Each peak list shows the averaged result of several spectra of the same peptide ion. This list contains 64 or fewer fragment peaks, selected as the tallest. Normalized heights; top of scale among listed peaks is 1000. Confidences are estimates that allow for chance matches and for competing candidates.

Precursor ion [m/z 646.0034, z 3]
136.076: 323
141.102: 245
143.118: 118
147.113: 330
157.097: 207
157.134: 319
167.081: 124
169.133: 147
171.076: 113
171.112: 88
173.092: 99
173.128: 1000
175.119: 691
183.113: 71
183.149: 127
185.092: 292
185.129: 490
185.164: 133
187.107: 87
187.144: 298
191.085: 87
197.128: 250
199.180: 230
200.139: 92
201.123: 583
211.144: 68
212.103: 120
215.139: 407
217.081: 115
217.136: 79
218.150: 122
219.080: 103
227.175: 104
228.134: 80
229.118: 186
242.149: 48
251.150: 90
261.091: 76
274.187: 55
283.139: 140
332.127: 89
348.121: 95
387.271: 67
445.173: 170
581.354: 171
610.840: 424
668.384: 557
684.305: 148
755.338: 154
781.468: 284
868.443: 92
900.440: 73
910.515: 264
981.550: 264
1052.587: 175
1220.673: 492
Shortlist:
1) TVPSMEAPAAAEISGHIVR (confidence 99%)
PTMs: none; Theoretical neutral mass: 1934.9884 Da; Intensity explained: 58%; Bonds covered: 11 of 18; Residues whose order the peaks leave open: T1-V2, P3-A7, P8-A9, G15-H16
Assigned peaks:
136.076: 323 = ?
141.102: 245 = ?
143.118: 118 = ?
147.113: 330 = ?
157.097: 207 = int PS-CO
157.134: 319 = ?
167.081: 124 = int PS-H2O
169.133: 147 = int VP-CO
171.076: 113 = ?
171.112: 88 = ?
173.092: 99 = ?
173.128: 1000 = a2
175.119: 691 = y1
183.113: 71 = b2-H2O
183.149: 127 = ?
185.092: 292 = int PS
185.129: 490 = ?
185.164: 133 = ?
187.107: 87 = ?
187.144: 298 = ?
191.085: 87 = int SM-CO
197.128: 250 = int VP
199.180: 230 = ?
200.139: 92 = ?
201.123: 583 = b2
211.144: 68 = ?
212.103: 120 = ?
215.139: 407 = ?
217.081: 115 = ?
217.136: 79 = ?
218.150: 122 = ?
219.080: 103 = int SM
227.175: 104 = ?
228.134: 80 = ?
229.118: 186 = ?
242.149: 48 = ?
251.150: 90 = int HI
261.091: 76 = int ME
274.187: 55 = y2
283.139: 140 = ?
332.127: 89 = int MEA
348.121: 95 = int SME
387.271: 67 = y3
445.173: 170 = int PSME
581.354: 171 = y5
610.840: 424 = y12++
668.384: 557 = y6
684.305: 148 = ?
755.338: 154 = ?
781.468: 284 = y7
868.443: 92 = y17++
900.440: 73 = ?
910.515: 264 = y8
981.550: 264 = y9
1052.587: 175 = y10
1220.673: 492 = y12

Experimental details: In terms of species, the sample is from Escherichia coli. MS/MS fragmentation: HCD.